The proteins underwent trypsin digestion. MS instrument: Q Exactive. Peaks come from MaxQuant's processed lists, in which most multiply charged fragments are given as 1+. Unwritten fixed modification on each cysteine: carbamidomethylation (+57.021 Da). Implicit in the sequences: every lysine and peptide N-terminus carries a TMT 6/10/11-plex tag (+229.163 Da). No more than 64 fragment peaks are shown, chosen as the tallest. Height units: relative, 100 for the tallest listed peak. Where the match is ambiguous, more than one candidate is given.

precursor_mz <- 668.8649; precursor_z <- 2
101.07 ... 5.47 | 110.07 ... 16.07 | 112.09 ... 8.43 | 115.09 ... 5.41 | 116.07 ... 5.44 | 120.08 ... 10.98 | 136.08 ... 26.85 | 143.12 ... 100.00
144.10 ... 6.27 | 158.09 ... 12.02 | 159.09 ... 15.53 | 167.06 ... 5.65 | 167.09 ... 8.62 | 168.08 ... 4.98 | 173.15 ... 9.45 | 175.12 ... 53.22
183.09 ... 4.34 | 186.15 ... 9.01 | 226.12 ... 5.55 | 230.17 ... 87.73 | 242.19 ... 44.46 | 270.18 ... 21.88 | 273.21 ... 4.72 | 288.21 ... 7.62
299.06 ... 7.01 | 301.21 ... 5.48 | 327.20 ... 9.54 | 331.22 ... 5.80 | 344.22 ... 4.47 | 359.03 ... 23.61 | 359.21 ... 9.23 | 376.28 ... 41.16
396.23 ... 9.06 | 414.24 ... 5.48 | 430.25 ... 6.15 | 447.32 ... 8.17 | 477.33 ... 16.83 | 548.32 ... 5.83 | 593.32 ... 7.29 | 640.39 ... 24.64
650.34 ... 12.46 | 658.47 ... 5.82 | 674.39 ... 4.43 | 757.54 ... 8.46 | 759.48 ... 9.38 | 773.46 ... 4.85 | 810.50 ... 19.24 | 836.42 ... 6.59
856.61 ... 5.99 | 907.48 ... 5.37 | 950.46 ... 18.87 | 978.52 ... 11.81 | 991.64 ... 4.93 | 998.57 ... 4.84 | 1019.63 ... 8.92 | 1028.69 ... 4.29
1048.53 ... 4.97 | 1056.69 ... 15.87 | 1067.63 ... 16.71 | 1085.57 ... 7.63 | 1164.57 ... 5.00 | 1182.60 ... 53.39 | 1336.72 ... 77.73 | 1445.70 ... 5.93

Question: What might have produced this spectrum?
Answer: EAYGWNVIR [0.99]

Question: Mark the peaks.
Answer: 175.12 -> y1+, 288.21 -> y2+, 907.48 -> y7+, 978.52 -> y8+, 359.21 -> b1+, 430.25 -> b2+, 593.32 -> b3+, 650.34 -> b4+, 836.42 -> b5+, 950.46 -> b6+, 158.09 -> y1-NH3+, 331.22 -> a1+, 1336.72 -> p+, 327.20 -> internal-NVI, 112.09 -> immonium R-NH3, 136.08 -> immonium Y, 159.09 -> immonium W, 230.17 -> cleaved tag

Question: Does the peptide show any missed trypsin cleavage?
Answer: No, none.

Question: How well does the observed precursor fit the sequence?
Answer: Calculated m/z 668.8642 implies an error of +1.1 ppm.

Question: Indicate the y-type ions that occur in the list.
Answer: y1, y2, y7 and y8.